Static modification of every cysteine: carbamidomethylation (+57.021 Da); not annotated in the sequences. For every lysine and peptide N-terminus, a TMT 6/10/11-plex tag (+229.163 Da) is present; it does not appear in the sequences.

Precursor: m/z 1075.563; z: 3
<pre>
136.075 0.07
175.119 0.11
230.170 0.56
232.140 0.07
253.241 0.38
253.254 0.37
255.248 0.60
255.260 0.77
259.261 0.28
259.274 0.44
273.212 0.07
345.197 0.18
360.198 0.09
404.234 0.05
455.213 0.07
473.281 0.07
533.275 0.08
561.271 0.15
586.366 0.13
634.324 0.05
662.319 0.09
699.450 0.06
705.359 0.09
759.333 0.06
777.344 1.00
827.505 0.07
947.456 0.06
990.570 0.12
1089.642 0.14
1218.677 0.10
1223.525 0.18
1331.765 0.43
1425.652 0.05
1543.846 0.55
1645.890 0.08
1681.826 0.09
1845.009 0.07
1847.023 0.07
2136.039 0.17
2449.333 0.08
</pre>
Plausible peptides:
* DSETDPSFDKTPDLEVYQILIQGR (prob. 99%)
Mods: only the fixed ones
Chemical formula: C137[13C]8H228N32[15N]2O48
Calculated monoisotopic mass: 3223.6654 Da
Explained intensity: 59%
Bonds covered: 17 of 23
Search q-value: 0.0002
Source protein: ZP domain-containing protein (MGAL_10B052630, A0A8B6FDI6)
Location: 79-102
Precursor neutral mass: 3223.667 Da
Residues whose order the peaks leave open: S2-E3, P6-D9, K10-T11, P12-D13
What each peak is:
777.344	b_5
230.170	cleaved tag
1543.846	y_13
1331.765	y_11
345.197	b_1
1223.525	b_9
2136.039	b_15
561.271	b_3
1089.642	y_9
586.366	y_5
990.570	y_8
175.119	y_1
1218.677	y_10
1681.826	b_11
360.198	y_3
662.319	b_4
533.275	a_3
455.213	int PDLE
473.281	y_4
232.140	y_2
136.075	Imm-Y
827.505	y_7
699.450	y_6
759.333	b_5-H2O
947.456	b_13^2+
634.324	a_4
404.234	a_2

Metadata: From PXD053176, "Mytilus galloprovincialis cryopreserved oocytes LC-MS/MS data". The analysed material came from Mytilus galloprovincialis. Sample details: material: oocytes; multiplexed conditions: seawater control, DMSO 1.5 M, ethylene glycol 1.5 M, each cryoprotectant with flash freezing or monitored slow freezing; fraction: 5. Digested with trypsin. Acquired on LTQ Orbitrap Elite.